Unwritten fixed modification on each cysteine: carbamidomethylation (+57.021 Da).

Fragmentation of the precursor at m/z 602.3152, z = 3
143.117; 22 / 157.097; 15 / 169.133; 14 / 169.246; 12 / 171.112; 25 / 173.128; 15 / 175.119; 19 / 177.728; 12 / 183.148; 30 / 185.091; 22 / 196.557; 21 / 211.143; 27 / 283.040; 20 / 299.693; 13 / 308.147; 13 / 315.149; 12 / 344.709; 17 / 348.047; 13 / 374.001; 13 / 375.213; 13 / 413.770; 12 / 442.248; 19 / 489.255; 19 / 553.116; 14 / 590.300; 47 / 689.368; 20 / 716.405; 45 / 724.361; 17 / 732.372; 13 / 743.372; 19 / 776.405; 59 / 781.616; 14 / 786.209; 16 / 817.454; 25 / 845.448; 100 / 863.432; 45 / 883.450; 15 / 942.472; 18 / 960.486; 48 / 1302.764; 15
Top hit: FARLDIEPSSVTWQR
Reliability: 0.99
Mods: none; Elemental formula: C81H125N23O24; Calculated monoisotopic mass: 1803.9268 Da; Cleavages seen: 9 of 14; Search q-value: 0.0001; Protein: C-1-tetrahydrofolate synthase, cytoplasmic (MTHFD1, A0A671XDP8); Location: 517-531; Species: Sparus aurata; Residues the ladder does not order: F1-R3, L4-I6, W13-Q14
Peak identities: int. PS-CO 157.097, y1 175.119, int. PS 185.091, b3 375.213, y3 489.255, y4 590.300, y5 689.368, b6 716.405, b13-NH3²⁺ 743.372, y6 776.405, a7 817.454, b7 845.448, y7 863.432, y8-H2O 942.472, y8 960.486

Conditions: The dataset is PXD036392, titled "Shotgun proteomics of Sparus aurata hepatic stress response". Species sampled: Sparus aurata. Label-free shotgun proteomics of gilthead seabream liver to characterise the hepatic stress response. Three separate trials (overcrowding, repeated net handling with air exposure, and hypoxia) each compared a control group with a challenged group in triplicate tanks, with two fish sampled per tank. The proteins had been digested by trypsin. Instrument for these spectra: Q Exactive.